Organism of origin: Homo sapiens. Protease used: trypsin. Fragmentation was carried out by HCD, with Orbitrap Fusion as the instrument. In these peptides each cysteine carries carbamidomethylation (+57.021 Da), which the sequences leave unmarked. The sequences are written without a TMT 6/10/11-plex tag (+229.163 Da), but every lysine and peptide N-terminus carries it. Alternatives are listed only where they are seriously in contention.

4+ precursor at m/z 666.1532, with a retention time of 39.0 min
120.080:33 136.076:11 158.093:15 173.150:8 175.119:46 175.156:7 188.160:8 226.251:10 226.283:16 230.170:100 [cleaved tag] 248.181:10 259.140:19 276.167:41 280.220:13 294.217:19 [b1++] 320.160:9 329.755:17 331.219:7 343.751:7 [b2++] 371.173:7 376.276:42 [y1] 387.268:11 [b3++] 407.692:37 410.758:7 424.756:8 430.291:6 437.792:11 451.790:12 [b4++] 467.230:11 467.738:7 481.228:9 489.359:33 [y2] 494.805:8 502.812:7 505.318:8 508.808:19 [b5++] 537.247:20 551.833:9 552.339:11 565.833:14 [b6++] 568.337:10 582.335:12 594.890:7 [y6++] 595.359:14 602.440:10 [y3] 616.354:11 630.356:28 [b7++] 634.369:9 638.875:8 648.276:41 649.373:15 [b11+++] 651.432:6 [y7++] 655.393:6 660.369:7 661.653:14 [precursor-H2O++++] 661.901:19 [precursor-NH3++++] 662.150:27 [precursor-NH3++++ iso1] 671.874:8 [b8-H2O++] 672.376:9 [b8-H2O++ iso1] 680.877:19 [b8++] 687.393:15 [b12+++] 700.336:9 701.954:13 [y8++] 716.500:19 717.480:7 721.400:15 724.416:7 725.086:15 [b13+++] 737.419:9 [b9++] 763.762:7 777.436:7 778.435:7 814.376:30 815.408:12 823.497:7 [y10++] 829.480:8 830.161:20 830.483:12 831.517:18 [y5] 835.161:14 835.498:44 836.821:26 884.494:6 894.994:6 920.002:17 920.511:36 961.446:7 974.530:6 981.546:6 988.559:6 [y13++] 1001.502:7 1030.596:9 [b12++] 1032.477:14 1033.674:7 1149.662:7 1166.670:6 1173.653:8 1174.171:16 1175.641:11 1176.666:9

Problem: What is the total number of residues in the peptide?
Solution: A total of 15 residues.

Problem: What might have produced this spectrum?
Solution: KVSENNETIKDNILK [99%]

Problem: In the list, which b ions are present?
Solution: b1, b2, b3, b4, b5, b6, b7, b8, b9, b11, b12 and b13.

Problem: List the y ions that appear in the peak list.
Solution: y1, y2, y3, y5, y6, y7, y8, y10 and y13.

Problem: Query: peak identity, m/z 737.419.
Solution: m/z 737.419: b9++, the first 9 residues (KVSENNETI), charge 2+.

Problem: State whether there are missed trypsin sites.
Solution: n = 2; after K1 and K10.